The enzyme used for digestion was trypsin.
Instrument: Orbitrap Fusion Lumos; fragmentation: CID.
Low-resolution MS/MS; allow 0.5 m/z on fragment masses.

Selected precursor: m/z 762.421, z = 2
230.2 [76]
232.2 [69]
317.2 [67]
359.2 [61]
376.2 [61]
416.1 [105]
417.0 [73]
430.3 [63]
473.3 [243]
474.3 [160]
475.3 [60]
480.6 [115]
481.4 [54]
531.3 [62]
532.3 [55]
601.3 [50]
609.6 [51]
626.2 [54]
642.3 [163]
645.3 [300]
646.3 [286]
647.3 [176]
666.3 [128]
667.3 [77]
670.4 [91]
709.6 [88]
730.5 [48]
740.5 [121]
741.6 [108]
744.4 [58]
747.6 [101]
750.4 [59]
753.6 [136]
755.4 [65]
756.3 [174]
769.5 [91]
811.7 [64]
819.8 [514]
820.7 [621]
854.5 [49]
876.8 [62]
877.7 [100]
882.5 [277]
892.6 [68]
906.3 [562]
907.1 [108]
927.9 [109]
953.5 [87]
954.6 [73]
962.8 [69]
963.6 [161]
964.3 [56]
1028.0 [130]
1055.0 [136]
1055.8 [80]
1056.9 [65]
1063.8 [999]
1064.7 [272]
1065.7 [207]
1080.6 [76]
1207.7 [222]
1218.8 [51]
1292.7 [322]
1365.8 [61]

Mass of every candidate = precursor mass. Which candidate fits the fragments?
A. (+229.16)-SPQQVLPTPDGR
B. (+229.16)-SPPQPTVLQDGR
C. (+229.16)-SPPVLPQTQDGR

A, sequence (+229.16)-SPQQVLPTPDGR.

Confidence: 99%
Interpreted peaks: 232.2 [y2], 317.2 [b1], 642.3 [y6], 670.4 [b4], 753.6 [p-H2O++], 755.4 [y7], 769.5 [b5], 882.5 [b6], 1080.6 [b8], 1207.7 [y11], 1292.7 [b10]